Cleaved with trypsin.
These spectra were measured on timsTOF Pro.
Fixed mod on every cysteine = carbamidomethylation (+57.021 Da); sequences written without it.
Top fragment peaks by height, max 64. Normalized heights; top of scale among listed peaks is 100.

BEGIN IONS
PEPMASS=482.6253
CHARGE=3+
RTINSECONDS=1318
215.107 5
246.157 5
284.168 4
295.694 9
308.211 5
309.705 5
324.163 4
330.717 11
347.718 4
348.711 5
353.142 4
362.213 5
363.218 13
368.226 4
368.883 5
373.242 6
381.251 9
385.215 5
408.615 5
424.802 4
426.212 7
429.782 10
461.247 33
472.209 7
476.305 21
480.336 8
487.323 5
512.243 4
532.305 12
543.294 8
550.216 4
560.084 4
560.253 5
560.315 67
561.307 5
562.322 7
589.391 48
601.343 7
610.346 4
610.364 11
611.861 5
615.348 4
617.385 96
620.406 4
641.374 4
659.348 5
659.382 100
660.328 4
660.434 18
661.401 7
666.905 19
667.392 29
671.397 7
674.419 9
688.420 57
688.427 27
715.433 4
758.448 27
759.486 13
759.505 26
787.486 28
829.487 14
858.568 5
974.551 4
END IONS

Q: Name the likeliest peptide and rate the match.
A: LLRPHAVVVNTAR
P(correct): 99%

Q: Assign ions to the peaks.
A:
246.157 → y2
461.247 → y4
480.336 → b4
532.305 → y10^2
543.294 → y5-NH3
560.315 → y5
589.391 → a5
601.343 → y11-H2O^2
610.346 → y11^2
617.385 → b5
641.374 → y6-H2O
659.382 → y6
660.434 → a6
666.905 → y12^2
671.397 → b6-NH3
688.427 → b6
758.448 → y7
759.505 → a7
787.486 → b7
829.487 → y8